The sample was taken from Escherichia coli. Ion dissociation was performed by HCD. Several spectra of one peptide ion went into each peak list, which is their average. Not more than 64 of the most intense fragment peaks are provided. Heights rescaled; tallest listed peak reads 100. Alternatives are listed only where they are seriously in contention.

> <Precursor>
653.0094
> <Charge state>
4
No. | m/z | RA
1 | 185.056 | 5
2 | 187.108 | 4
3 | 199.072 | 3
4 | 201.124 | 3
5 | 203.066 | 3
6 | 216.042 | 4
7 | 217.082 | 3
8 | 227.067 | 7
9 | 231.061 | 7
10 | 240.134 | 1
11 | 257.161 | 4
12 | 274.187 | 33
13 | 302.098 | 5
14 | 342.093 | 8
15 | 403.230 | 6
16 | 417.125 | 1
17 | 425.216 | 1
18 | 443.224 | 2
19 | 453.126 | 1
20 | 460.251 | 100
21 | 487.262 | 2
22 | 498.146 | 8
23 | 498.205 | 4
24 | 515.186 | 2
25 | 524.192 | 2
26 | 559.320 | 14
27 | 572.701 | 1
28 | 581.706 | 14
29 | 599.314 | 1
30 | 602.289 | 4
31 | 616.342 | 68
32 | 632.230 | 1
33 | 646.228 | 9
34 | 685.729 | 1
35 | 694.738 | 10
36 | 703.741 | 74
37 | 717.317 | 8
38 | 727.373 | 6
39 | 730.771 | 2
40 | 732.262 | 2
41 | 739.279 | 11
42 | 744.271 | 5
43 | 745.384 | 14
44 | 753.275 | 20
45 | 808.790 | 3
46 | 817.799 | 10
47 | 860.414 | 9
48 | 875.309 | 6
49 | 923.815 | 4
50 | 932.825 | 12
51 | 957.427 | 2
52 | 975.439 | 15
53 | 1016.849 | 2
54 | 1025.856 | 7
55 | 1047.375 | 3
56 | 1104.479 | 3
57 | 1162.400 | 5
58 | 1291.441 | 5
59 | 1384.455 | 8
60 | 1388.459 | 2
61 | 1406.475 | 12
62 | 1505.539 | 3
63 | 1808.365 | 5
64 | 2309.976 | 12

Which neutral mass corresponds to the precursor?
The neutral mass is 2608.008 Da, from (m/z − 1.00728) × 4.

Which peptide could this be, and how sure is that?
SKRDDDSY(ph)DEDVEDDEGVGEVR
Match probability: 0.99
Alternatives: -

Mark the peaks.
274.187 -> y2 | 403.230 -> y3 | 460.251 -> y4 | 559.320 -> y5 | 616.342 -> y6 | 745.384 -> y7 | 860.414 -> y8 | 975.439 -> y9 | 1104.479 -> y10 | 487.262 -> b4 | 602.289 -> b5 | 717.317 -> b6 | 1047.375 -> b8 | 524.192 -> b8++ | 1162.400 -> b9 | 581.706 -> b9++ | 1291.441 -> b10 | 646.228 -> b10++ | 1406.475 -> b11 | 703.741 -> b11++ | 1505.539 -> b12 | 753.275 -> b12++ | 817.799 -> b13++ | 875.309 -> b14++ | 932.825 -> b15++ | 1025.856 -> b17++ | 257.161 -> y2-NH3 | 443.224 -> y4-NH3 | 599.314 -> y6-NH3 | 727.373 -> y7-H2O | 957.427 -> y9-H2O | 515.186 -> b8-H2O++ | 572.701 -> b9-H2O++ | 1388.459 -> b11-H2O | 694.738 -> b11-H2O++ | 744.271 -> b12-H2O++ | 808.790 -> b13-H2O++ | 923.815 -> b15-H2O++ | 1016.849 -> b17-H2O++ | 185.056 -> internal-DS-H2O | 203.066 -> internal-DS | 231.061 -> internal-DD | 302.098 -> internal-DEG | 417.125 -> internal-DDEG | 216.042 -> imm. Y(ph)